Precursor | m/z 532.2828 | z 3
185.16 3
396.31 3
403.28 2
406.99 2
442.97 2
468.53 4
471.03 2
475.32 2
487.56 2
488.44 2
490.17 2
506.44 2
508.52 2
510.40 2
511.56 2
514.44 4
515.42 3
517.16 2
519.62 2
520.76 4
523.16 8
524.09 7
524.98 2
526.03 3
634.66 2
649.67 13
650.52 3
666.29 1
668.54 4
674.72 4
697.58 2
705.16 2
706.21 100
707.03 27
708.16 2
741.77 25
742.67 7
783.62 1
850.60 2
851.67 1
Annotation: 185.16 b2, 406.99 b8^2+, 471.03 y12^3+, 649.67 y11^2+, 706.21 y12^2+, 741.77 y13^2+
Candidates, best first:
* LALNDAITYDKETK (90%)
Modified residues: none | Cleavages seen: 4 of 13 | Measured neutral mass: 1593.827 Da | Residues the ladder does not order: N4-T8, Y9-K14

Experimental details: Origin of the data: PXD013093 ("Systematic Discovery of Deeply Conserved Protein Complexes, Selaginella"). The material is from Selaginella moellendorffii. Recorded for this sample: run type: fraction series; material: green tissue; extract: native protein extract, size exclusion chromatography; fraction: SEC fraction 05. The digest was prepared with trypsin. The data come from Orbitrap Fusion Lumos. Fragment m/z values are accurate only to about 0.5.